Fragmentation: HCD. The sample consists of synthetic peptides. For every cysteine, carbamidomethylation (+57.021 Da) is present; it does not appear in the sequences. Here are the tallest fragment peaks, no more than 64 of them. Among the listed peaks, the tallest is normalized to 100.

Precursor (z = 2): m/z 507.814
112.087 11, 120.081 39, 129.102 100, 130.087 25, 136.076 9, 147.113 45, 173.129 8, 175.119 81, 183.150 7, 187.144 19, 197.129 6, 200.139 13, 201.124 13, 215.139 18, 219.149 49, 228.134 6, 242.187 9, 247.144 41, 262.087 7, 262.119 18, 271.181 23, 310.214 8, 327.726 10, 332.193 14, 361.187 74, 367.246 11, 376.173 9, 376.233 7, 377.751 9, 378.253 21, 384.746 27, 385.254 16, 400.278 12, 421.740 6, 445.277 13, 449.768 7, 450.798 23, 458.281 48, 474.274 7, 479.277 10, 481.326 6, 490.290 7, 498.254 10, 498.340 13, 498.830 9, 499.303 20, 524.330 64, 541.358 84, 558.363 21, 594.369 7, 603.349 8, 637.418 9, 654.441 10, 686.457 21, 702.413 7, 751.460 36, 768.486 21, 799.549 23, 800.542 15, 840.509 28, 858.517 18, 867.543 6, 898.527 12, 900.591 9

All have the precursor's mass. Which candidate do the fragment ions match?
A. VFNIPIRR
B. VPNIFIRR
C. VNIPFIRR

A - VFNIPIRR.

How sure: confident
Fragment assignments: 175.119 (y1); 541.358 (y4); 271.181 (y4^2+); 654.441 (y5); 327.726 (y5^2+); 768.486 (y6); 384.746 (y6^2+); 458.281 (y7^2+); 247.144 (b2); 361.187 (b3); 474.274 (b4); 840.509 (b7); 524.330 (y4-NH3); 637.418 (y5-NH3); 751.460 (y6-NH3); 376.233 (y6-NH3^2+); 898.527 (y7-NH3); 449.768 (y7-NH3^2+); 219.149 (a2); 499.303 (p-NH3^2+); 200.139 (NI-CO internal); 228.134 (NI internal); 262.119 (FN internal); 367.246 (PIR internal); 112.087 (Imm-R-NH3); 120.081 (Imm-F)